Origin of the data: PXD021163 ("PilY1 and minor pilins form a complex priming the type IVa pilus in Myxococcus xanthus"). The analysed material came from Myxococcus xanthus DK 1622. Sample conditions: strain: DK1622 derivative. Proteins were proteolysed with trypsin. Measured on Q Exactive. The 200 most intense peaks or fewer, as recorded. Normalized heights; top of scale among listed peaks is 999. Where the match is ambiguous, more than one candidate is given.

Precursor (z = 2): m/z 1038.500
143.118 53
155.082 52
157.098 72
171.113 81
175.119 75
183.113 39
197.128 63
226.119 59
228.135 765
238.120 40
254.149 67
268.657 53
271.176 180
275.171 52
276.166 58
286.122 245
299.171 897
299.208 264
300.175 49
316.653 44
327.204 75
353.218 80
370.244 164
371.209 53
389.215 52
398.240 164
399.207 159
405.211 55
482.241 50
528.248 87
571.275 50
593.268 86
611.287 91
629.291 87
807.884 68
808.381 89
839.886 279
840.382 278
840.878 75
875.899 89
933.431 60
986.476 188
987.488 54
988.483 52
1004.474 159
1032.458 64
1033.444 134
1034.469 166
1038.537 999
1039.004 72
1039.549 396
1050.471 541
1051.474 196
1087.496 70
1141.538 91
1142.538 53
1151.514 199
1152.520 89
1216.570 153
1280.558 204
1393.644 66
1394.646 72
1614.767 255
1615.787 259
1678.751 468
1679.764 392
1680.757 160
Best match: VGAVAPGMIETPMTQGM[Oxidation]NQK (95%)
Chemical formula: C86H146N24O29S3 | Calculated mass: 2074.9850 Da | Intensity explained: 68% | Bonds covered: 11 of 19 | Observed mass: 2074.985 Da
Labelled peaks: 275.171: y2 | 389.215: y3 | 593.268: y5 | 1050.471: y9 | 1151.514: y10 | 1280.558: y11 | 1393.644: y12 | 1678.751: y15 | 839.886: y15(2+) | 157.098: b2 | 228.135: b3 | 327.204: b4 | 398.240: b5 | 986.476: y9-64 | 1032.458: y9-18 | 1033.444: y9-17 | 1216.570: y11-64 | 1614.767: y15-64 | 807.884: y15-64(2+) | 299.208: a4 | 370.244: a5 | 143.118: int(AV-28) | 155.082: int(PG) | 171.113: int(AV) | 226.119: int(APG) | 286.122: int(PGM) | 299.171: int(GAVA) | 399.207: int(PGMI) | 528.248: int(PGMIE) | 300.175: int(GAVA) M+1 | 808.381: y15-64(2+) M+1 | 840.382: y15(2+) M+1 | 840.878: y15(2+) M+2 | 987.488: y9-64 M+1 | 988.483: y9-64 M+2 | 1051.474: y9 M+1 | 1152.520: y10 M+1 | 1394.646: y12 M+1 | 1679.764: y15 M+1 | 1680.757: y15 M+2